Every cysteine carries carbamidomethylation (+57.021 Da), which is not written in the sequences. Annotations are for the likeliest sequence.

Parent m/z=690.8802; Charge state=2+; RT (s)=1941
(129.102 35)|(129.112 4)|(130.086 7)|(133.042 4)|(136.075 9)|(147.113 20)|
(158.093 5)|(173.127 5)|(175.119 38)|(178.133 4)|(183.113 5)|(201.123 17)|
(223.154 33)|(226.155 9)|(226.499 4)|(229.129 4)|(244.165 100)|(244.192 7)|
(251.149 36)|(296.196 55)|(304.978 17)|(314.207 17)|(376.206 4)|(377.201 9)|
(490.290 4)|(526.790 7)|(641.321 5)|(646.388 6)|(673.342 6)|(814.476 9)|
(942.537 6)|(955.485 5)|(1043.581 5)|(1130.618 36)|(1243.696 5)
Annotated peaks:
129.112,imm. R
158.093,y(1)-17
175.119,y(1)
223.154,a(2)
251.149,b(2)
814.476,y(8)
942.537,y(10)
1043.581,y(11)
1130.618,y(12)
1243.696,y(13)
Best match: HLSTGAPGVVSVTR
Certainty: 90%
Molecular formula: C59H101N19O19
Mass error: -4.5 ppm
Intensity explained: 33%
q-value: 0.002
Precursor neutral mass: 1379.746 Da

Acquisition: The material is from Mus musculus. The sample: material: male germ cells; fraction: fraction 4. Proteins were cut into peptides with trypsin. For these measurements the instrument was Q Exactive HF and fragmentation was done by HCD.